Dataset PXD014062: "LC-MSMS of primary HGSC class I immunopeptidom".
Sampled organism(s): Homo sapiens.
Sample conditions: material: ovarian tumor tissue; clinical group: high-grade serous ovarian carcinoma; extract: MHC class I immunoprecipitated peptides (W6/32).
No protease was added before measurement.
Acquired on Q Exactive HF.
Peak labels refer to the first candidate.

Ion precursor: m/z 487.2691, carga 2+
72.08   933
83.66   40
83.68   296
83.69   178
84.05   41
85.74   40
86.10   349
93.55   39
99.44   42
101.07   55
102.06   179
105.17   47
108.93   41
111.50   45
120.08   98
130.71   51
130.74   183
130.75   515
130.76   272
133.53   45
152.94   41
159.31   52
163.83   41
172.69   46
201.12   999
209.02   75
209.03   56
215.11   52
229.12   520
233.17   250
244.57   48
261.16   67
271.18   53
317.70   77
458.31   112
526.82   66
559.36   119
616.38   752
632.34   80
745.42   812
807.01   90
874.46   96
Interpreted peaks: y4 = 458.31, y5 = 559.36, y6 = 616.38, y7 = 745.42, y8 = 874.46, b2 = 229.12, y2-NH3 = 271.18, a2 = 201.12, immonium V = 72.08, immonium E-H2O = 84.05, immonium L/I = 86.10, immonium E = 102.06
Proposed peptide: VEEGTGLRL (confidence 0.99)
PTMs: none | Formula: C41H72N12O15 | Calculated monoisotopic mass: 972.5240 Da | Precursor error: -0.4 ppm | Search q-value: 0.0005 | Protein match: Plectin (PLEC, Q15149) | Organism: Homo sapiens | Measured neutral mass: 972.524 Da | Order not shown by the fragments: G6-L9